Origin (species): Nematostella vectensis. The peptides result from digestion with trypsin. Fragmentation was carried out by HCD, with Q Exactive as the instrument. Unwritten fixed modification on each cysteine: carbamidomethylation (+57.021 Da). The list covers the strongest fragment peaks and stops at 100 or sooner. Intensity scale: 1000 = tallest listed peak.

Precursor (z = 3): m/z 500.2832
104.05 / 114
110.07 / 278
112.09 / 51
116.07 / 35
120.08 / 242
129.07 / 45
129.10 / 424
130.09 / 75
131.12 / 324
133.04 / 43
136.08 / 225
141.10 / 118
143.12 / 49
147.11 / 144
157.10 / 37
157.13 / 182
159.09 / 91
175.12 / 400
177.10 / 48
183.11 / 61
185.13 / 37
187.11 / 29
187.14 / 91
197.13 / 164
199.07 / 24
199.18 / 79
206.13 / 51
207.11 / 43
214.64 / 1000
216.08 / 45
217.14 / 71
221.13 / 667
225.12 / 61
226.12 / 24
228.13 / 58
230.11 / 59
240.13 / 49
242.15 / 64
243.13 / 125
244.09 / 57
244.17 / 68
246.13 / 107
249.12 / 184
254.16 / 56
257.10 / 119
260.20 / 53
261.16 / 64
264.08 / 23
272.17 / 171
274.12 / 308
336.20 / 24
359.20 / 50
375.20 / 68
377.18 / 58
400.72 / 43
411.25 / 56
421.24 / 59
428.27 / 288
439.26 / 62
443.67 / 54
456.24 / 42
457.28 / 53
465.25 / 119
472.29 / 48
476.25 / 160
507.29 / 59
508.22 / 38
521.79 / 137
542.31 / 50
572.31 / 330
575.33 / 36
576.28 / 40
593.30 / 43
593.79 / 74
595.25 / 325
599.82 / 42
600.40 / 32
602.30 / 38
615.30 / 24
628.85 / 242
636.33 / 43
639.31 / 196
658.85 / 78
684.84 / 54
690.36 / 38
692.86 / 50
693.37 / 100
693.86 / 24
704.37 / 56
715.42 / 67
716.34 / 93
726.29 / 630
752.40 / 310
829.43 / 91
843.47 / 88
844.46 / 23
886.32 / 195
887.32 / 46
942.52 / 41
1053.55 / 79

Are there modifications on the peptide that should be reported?
No.

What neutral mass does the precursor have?
The neutral mass is 1497.828 Da, from (m/z − 1.00728) × 3.

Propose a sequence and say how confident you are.
ELLTLEEKDPRR 0.99

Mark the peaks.
imm. R-NH3 = 112.09, y1 = 175.12, y3-NH3^2+ = 206.13, y3^2+ = 214.64, b2-H2O = 225.12, b2 = 243.13, y5^2+ = 336.20, y6^2+ = 400.72, y3-NH3 = 411.25, y3 = 428.27, b4-H2O = 439.26, y7-H2O^2+ = 456.24, y7^2+ = 465.25, y8^2+ = 521.79, y9^2+ = 572.31, y10^2+ = 628.85, b9-H2O = 1053.55
Likely interfering peptide: LCMSMSDR [z=2] - b2 = 274.12, y3 = 377.18, y4 = 508.22, y5 = 595.25, y6 = 726.29, y7 = 886.32